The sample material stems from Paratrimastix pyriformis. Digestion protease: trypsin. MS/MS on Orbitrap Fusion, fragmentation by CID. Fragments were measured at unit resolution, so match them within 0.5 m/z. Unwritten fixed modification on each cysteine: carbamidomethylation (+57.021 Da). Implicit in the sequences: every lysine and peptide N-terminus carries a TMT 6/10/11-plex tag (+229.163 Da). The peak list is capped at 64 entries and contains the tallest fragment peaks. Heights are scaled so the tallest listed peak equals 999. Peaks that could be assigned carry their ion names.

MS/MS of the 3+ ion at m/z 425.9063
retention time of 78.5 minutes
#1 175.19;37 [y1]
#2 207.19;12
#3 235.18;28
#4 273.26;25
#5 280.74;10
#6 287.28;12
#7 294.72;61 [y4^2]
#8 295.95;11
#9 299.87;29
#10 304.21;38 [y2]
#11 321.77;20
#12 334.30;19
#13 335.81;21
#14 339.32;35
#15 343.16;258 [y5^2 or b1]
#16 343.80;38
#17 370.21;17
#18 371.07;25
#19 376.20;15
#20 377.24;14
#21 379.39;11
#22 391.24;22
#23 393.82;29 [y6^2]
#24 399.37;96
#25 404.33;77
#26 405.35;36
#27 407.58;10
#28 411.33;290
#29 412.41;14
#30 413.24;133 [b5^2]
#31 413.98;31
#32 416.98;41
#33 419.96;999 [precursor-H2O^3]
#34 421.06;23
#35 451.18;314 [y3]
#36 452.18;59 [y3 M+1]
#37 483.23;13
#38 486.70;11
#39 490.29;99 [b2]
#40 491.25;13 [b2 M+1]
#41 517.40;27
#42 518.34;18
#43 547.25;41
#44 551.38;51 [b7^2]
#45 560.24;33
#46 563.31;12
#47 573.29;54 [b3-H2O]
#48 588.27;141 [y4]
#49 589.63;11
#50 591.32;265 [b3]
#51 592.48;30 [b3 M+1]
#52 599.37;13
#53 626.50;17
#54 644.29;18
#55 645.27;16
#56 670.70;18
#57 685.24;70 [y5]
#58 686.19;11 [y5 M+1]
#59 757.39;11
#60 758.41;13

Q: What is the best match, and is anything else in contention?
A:
1) LFTPHFER [very high]

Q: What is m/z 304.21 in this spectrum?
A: The ion at m/z 304.21 is y2, corresponding to the last 2 residues (ER), charge 1+.